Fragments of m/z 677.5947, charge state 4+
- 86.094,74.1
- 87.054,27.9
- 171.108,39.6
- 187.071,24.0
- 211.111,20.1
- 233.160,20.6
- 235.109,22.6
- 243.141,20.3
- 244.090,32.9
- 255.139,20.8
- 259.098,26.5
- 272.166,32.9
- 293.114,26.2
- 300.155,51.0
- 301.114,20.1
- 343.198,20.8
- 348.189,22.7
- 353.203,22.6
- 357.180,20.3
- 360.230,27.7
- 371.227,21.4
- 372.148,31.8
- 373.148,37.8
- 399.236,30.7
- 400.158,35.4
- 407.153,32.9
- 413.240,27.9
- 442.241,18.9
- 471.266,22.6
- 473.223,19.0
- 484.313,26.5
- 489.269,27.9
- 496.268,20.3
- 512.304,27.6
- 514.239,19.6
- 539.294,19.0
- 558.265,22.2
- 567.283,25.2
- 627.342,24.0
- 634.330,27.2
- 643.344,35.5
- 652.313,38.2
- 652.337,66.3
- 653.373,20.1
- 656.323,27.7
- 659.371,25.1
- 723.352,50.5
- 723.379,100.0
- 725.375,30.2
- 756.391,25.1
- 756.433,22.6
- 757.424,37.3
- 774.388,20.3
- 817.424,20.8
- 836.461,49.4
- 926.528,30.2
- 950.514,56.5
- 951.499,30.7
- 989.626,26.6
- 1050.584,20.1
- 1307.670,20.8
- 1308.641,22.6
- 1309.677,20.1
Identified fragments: 360.230 is y3 +NVK, 489.269 is y4 +E, 652.337 is y5 +Y, 723.379 is y6 +A, 836.461 is y7 +L, 950.514 is y8 +N, 1307.670 is y11 +EEV, 300.155 is b3 +VAE, 512.304 is b5 +VL, 659.371 is b6 +F, 774.388 is b7 +D, 343.198 is y3-NH3, 471.266 is y4-H2O, 634.330 is y5-H2O, 756.391 is b7-H2O, 272.166 is a3, 413.240 is internal-AEVL, 86.094 is immonium L/I
Leading candidate: VAEVLFDAADANAIEEVNLAYENVK
How sure: highly likely
Chemical formula: C120H187N29O42
Mass error: +4.0 ppm
Explained intensity: 37%
Backbone bonds with an ion: 11 of 24
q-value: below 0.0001
Taxon: Homo sapiens

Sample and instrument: The sample was obtained from Homo sapiens. Protein cleavage by trypsin. Recorded on TripleTOF 5600.